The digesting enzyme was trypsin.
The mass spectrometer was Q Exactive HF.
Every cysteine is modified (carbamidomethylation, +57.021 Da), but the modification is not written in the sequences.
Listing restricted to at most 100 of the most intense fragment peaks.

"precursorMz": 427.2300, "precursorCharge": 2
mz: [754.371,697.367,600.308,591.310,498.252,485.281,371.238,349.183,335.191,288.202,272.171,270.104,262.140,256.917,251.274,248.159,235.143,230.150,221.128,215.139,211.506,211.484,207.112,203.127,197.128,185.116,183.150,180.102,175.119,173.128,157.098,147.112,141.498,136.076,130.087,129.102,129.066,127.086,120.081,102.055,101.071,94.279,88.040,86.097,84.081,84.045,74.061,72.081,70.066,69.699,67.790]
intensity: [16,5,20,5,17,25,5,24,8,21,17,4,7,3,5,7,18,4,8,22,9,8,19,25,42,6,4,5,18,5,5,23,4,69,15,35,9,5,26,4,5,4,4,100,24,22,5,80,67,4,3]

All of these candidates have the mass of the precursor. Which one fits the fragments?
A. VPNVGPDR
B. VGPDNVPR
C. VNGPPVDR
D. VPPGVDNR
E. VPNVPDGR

Candidate B: VGPDNVPR.

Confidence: almost certain, 99%
Annotation: 70.066 is Imm-P; 72.081 is Imm-V; 88.040 is Imm-D; 129.102 is a2; 157.098 is b2; 175.119 is y1; 270.104 is int. GPD; 272.171 is y2; 349.183 is y6^2; 371.238 is y3; 485.281 is y4; 600.308 is y5; 697.367 is y6; 754.371 is y7